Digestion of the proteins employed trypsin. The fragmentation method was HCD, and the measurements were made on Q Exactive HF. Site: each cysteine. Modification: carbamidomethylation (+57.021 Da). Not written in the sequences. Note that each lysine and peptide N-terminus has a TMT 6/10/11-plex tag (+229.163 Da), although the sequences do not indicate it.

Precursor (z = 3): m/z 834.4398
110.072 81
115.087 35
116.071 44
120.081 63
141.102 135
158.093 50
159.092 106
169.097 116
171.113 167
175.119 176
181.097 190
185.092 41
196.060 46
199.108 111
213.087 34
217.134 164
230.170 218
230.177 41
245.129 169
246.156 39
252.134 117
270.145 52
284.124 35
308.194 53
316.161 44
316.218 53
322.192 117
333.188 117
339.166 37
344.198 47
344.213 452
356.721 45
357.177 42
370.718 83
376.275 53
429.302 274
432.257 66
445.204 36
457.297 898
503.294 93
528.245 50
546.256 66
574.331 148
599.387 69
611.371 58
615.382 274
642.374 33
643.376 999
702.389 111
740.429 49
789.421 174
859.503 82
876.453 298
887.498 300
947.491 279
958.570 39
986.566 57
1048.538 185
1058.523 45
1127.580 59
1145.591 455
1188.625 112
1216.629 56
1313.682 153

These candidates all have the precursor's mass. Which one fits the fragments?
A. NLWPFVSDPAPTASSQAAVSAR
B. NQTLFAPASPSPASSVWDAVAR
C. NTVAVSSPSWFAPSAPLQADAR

A, which is NLWPFVSDPAPTASSQAAVSAR. For the b and y ions, the match counts are 21 for A, 3 for B and 4 for C.

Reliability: 99%
Fragment ions: [(175.119, "y1 +R"), (246.156, "y2 +A"), (333.188, "y3 +S"), (432.257, "y4 +V"), (503.294, "y5 +A"), (574.331, "y6 +A"), (702.389, "y7 +Q"), (789.421, "y8 +S"), (876.453, "y9 +S"), (947.491, "y10 +A"), (1048.538, "y11 +T"), (1145.591, "y12 +P"), (1216.629, "y13 +A"), (1313.682, "y14 +P"), (344.213, "b1 +N"), (457.297, "b2 +L"), (643.376, "b3 +W"), (740.429, "b4 +P"), (887.498, "b5 +F"), (986.566, "b6 +V"), (1188.625, "b8 +SD"), (158.093, "y1-NH3"), (316.161, "y3-NH3"), (1127.580, "y12-H2O"), (316.218, "a1"), (429.302, "a2"), (615.382, "a3"), (859.503, "a5"), (958.570, "a6"), (141.102, "int PA-CO"), (169.097, "int PA"), (171.113, "int AV"), (181.097, "int PT-H2O"), (185.092, "int DP-CO"), (199.108, "int PT"), (213.087, "int DP"), (217.134, "int PF-CO"), (245.129, "int PF"), (252.134, "int APT-H2O"), (270.145, "int APT"), (284.124, "int DPA"), (344.198, "int PFV"), (357.177, "int PTAS"), (546.256, "int PFVSD"), (120.081, "immonium F"), (159.092, "immonium W"), (230.170, "whole tag")]